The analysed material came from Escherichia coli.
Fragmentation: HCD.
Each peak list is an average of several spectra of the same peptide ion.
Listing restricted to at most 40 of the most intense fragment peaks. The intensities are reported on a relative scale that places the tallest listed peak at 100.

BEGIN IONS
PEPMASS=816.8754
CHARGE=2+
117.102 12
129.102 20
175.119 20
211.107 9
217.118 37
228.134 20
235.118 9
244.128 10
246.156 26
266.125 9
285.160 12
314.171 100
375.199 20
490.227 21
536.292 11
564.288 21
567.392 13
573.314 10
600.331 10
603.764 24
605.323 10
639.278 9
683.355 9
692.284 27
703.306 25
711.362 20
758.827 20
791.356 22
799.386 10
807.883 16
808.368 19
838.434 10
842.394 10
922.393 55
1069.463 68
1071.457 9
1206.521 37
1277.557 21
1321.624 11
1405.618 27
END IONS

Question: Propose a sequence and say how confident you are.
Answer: VQGAAHFMVSDDEAR
Probability correct: 99%

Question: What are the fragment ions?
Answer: 175.119 is y1, 211.107 is b2-NH3, 228.134 is b2, 246.156 is y2, 375.199 is y3, 490.227 is y4, 536.292 is a6, 564.288 is b6, 603.764 is y10²⁺, 639.278 is y11²⁺, 683.355 is a7, 692.284 is y6, 703.306 is y13²⁺, 711.362 is b7, 758.827 is y14-NH3²⁺, 791.356 is y7, 808.368 is prec-NH3²⁺, 842.394 is b8, 922.393 is y8, 1069.463 is y9, 1206.521 is y10, 1277.557 is y11, 1405.618 is y13